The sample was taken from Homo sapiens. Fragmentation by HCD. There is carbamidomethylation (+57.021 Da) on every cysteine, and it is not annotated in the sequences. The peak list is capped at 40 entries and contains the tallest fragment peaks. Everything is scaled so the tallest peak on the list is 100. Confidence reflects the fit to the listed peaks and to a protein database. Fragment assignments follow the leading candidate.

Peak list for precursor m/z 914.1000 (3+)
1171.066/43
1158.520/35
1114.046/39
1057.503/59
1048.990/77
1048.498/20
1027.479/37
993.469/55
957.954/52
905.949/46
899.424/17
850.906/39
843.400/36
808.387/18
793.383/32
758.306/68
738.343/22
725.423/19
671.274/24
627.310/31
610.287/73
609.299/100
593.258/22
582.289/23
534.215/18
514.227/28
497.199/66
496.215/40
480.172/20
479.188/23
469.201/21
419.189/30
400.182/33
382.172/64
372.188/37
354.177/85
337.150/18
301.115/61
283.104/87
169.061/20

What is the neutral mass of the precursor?
The calculation (m/z − 1.00728) × 3 returns 2739.278 Da.

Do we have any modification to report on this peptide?
No.

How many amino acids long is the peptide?
Length: 26 residues.

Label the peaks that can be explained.
| m/z | ion |
|---|---|
| 419.19 | y(3) +RED |
| 534.22 | y(4) +D |
| 671.27 | y(5) +H |
| 758.31 | y(6) +S |
| 1027.48 | y(9) +LGV |
| 1158.52 | y(10) +M |
| 843.40 | y(16)++ |
| 957.95 | y(18)++ +TQ |
| 993.47 | y(19)++ +A |
| 1057.50 | y(20)++ +Q |
| 1114.05 | y(21)++ +I |
| 1171.07 | y(22)++ +N |
| 301.12 | b(3) +EGN |
| 400.18 | b(4) +V |
| 514.23 | b(5) +N |
| 627.31 | b(6) +I |
| 1048.50 | y(20)-H2O++ |
| 1048.99 | y(20)-NH3++ |
| 169.06 | b(2)-H2O |
| 283.10 | b(3)-H2O |
| 382.17 | b(4)-H2O |
| 496.22 | b(5)-H2O |
| 497.20 | b(5)-NH3 |
| 609.30 | b(6)-H2O |
| 610.29 | b(6)-NH3 |
| 738.34 | b(7)-NH3 |
| 808.39 | b(8)-H2O |
| 372.19 | a(4) |

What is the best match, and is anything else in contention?
EGNVNIQATQGGQTALMLGVSHDRED - near certain

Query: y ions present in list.
y3, y4, y5, y6, y9, y10, y16, y18, y19, y20, y21 and y22.

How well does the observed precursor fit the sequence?
Calc. m/z 914.1033, error -3.7 ppm.

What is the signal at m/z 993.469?
The peak at m/z 993.469 is the ion y(19)++, which here means the last 19 residues (ATQGGQTALMLGVSHDRED), charge 2+.

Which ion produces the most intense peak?
m/z 609.299, ion b(6)-H2O, the first 6 residues (EGNVNI), charge 1+ after loss of water.